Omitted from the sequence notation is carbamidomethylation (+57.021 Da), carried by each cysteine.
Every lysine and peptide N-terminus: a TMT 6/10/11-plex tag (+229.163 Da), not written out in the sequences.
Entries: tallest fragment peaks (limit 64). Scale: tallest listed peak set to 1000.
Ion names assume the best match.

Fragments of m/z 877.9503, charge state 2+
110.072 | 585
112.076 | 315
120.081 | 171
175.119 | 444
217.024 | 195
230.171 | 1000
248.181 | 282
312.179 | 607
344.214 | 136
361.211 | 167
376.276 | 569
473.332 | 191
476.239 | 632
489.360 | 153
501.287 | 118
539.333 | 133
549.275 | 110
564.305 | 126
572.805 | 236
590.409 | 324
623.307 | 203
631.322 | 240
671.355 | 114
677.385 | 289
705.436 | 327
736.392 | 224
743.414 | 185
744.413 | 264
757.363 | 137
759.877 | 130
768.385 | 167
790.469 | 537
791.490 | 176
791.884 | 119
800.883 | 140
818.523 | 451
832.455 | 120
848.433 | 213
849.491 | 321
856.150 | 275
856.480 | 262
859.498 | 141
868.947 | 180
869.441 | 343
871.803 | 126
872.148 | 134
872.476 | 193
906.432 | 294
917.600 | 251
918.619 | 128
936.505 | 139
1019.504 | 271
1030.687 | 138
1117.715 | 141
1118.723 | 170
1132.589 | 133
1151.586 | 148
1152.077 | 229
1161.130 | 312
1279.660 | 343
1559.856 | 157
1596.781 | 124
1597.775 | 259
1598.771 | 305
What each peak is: 175.119: y1 | 906.432: y7 | 1019.504: y8 | 1132.589: y9 | 1279.660: y10 | 361.211: b1 | 476.239: b2 | 623.307: b3 | 736.392: b4 | 936.505: b6 | 572.805: b8++ | 631.322: y10-H2O++ | 868.947: precursor-H2O++ | 869.441: precursor-NH3++ | 110.072: imm H | 120.081: imm F | 230.171: intact tag
Interpretation: MDFILSHALYCR
How sure: very high, 99%
Other possibilities: nothing close
Calculated mass: 1753.8847 Da
Precursor error: +0.8 ppm
Bond coverage: 8 of 11
Neutral mass: 1753.886 Da

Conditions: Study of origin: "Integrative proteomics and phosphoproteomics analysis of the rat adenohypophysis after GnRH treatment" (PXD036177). The sample derives from Rattus norvegicus. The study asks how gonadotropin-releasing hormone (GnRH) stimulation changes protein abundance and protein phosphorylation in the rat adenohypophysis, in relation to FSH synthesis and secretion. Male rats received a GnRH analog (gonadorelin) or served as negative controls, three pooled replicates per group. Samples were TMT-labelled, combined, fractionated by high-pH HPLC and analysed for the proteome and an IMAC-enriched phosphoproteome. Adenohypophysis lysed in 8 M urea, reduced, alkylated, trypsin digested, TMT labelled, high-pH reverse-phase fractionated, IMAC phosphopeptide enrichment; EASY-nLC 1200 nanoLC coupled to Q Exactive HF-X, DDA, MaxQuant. Proteins were proteolysed with trypsin. Frag. method: HCD.